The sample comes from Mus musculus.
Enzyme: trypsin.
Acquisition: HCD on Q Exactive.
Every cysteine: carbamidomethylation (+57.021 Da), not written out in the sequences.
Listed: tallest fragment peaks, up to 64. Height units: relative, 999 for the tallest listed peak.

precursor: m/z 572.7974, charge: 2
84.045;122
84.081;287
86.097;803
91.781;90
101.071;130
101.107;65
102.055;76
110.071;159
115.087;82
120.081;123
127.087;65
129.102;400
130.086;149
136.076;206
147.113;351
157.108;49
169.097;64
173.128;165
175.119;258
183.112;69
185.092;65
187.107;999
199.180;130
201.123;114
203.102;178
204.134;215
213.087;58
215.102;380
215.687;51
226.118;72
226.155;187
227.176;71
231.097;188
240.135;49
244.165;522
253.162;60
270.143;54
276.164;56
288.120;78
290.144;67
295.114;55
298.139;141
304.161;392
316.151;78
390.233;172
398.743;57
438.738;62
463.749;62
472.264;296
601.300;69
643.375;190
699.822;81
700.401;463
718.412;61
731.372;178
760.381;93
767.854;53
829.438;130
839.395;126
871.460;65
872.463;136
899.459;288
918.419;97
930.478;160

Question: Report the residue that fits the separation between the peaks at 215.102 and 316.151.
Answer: The spacing comes out at 101.049. That corresponds to threonine (T), residue mass 101.048.

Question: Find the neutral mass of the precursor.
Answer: That works out to 1143.580 Da: (m/z − 1.00728) × 2.

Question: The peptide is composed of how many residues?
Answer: 12 amino acid residues.

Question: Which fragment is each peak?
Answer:
- Imm-E-H2O, 84.045
- Imm-K-NH3, 84.081
- Imm-K, 101.107
- Imm-E, 102.055
- y1-H2O, 129.102
- y1-NH3, 130.086
- y1, 147.113
- a2, 187.107
- y2, 204.134
- b2, 215.102
- int TEG, 288.120
- b3-H2O, 298.139
- b3, 316.151
- y4, 390.233
- y7, 643.375
- y8, 700.401
- y9, 829.438
- y10, 930.478

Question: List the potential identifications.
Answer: {"DVTEGPGVSVGK": "99%"}

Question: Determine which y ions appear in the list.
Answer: y1, y2, y4, y7, y8, y9 and y10.

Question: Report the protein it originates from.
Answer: Zinc finger protein 444 (Zfp444, Q3TDV8), residues 121 to 132.